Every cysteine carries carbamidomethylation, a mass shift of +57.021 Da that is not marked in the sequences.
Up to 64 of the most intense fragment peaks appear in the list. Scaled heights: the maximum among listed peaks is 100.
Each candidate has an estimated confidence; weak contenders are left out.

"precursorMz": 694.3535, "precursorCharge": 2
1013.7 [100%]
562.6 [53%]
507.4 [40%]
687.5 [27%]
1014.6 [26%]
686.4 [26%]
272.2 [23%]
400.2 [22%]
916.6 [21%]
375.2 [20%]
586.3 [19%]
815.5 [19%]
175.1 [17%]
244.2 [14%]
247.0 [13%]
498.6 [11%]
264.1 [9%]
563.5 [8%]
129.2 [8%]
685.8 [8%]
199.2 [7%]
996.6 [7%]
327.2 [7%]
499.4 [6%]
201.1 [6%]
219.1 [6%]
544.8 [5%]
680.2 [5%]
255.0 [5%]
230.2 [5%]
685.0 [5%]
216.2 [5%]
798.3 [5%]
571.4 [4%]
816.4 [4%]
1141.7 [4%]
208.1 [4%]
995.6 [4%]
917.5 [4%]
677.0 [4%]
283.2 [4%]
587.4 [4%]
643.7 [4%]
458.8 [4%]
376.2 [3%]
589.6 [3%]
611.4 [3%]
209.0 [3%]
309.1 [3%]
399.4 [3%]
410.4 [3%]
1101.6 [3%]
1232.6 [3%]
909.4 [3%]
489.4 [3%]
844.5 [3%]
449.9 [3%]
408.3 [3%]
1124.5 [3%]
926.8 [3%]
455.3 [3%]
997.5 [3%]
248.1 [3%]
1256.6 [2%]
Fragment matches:
| m/z | ion |
|---|---|
| 175.1 | y1 |
| 219.1 | a2 |
| 247.0 | b2 |
| 272.2 | y2 |
| 375.2 | b3 |
| 376.2 | b3 iso1 |
| 400.2 | y3 |
| 408.3 | y7^2 |
| 455.3 | b4-17 |
| 458.8 | y8^2 |
| 498.6 | y9-18^2 |
| 499.4 | y4 |
| 507.4 | y9^2 |
| 562.6 | y10-18^2 |
| 571.4 | y10^2 |
| 586.3 | y5 |
| 587.4 | y5 iso1 |
| 687.5 | y6 |
| 815.5 | y7 |
| 816.4 | y7 iso1 |
| 916.6 | y8 |
| 917.5 | y8 iso1 |
| 995.6 | y9-18 |
| 996.6 | y9-17 |
| 997.5 | y9-17 iso1 |
| 1013.7 | y9 |
| 1014.6 | y9 iso1 |
| 1141.7 | y10 |
| 1256.6 | y11 |
Candidate peptides:
1. MDQPTQTSVKPR	99%
Modifications: none | Chemical formula: C57H98N18O20S | Theoretical neutral mass: 1386.6925 Da | Error: -0.1 ppm | Bond coverage: 11 of 11 | Source protein: 3-isopropylmalate dehydratase large subunit (leuC, A0QUY9) | Protein's organism: Mycolicibacterium smegmatis | Neutral mass: 1386.692 Da | Residues the ladder does not order: none

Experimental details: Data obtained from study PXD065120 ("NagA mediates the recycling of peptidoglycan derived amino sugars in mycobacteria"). This one is from Mycolicibacterium smegmatis. Peptides were produced with trypsin as the protease. Instrument = Orbitrap Fusion. Fragment masses are of low resolution, good to about 0.5 m/z.